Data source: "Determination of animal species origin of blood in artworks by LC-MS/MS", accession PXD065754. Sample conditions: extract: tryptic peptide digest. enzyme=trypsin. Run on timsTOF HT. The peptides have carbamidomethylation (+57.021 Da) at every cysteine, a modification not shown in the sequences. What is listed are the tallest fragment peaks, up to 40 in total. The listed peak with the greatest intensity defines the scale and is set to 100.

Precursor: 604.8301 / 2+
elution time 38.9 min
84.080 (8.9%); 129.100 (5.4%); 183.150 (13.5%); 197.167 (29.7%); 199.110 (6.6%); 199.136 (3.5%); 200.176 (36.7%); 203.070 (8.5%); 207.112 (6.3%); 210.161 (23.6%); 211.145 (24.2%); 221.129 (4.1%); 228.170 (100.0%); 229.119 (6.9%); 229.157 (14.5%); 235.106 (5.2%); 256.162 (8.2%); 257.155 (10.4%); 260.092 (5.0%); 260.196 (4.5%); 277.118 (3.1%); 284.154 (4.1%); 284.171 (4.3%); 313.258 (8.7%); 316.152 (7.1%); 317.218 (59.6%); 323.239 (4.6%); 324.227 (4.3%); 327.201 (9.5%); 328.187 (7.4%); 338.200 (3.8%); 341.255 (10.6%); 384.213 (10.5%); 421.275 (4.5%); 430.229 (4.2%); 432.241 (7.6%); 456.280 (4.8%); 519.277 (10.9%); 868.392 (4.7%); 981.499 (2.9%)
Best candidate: KVLN(+0.98)SFSDGLK (98%)
Formula: C54H89N13O18; Share of listed intensity explained: 71%; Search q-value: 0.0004; Precursor neutral mass: 1207.646 Da; Residues whose order the peaks leave open: K1-V2, S5-F6, L10-K11
Ion assignments: y2 = 260.196, y3 = 317.218, y4 = 432.241, y5 = 519.277, y8 = 868.392, y9 = 981.499, b2 = 228.170, b3 = 341.255, b4 = 456.280, y1-H2O = 129.100, b2-H2O = 210.161, b2-NH3 = 211.145, b3-H2O = 323.239, b3-NH3 = 324.227, a2 = 200.176, a3 = 313.258, internal SF-CO = 207.112, internal LN(+0.98) = 229.119, internal SF = 235.106, internal LN(+0.98)S = 316.152, internal VLN(+0.98) = 328.187, K-NH3 immonium = 84.080